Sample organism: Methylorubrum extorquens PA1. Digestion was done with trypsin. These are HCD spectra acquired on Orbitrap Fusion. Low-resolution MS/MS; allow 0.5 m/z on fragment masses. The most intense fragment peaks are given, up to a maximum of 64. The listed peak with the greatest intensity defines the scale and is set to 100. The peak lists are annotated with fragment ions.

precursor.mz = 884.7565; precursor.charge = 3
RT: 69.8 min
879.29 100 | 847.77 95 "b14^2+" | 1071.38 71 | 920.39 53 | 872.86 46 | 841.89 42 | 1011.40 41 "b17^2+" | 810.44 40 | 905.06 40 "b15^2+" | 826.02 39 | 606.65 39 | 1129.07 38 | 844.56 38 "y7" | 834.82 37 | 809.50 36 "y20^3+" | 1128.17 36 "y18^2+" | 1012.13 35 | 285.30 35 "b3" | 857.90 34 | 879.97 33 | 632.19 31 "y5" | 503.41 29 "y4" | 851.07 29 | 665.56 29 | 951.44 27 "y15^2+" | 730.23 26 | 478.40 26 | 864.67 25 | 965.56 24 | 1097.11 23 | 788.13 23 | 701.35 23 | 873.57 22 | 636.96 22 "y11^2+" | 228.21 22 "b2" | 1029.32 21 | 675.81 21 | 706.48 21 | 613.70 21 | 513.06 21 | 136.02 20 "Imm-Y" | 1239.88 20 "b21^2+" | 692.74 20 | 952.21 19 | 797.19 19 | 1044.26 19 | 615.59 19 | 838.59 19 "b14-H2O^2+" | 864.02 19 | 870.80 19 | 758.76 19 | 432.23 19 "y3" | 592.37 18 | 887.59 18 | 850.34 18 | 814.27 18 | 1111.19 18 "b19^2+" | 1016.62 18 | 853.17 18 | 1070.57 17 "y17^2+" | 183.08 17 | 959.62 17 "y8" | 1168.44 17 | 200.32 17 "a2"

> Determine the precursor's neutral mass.
With 1.00728 as the proton mass, (m/z − 1.00728) × 3 = 2651.248 Da.

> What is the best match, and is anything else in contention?
INGLDTHYM[Oxidation]YRDVVDIVEAC[Carbamidomethyl]PR, probability 99%

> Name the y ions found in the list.
y3, y4, y5, y7, y8, y11, y15, y17, y18 and y20.

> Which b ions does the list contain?
b2, b3, b14, b15, b17, b19 and b21.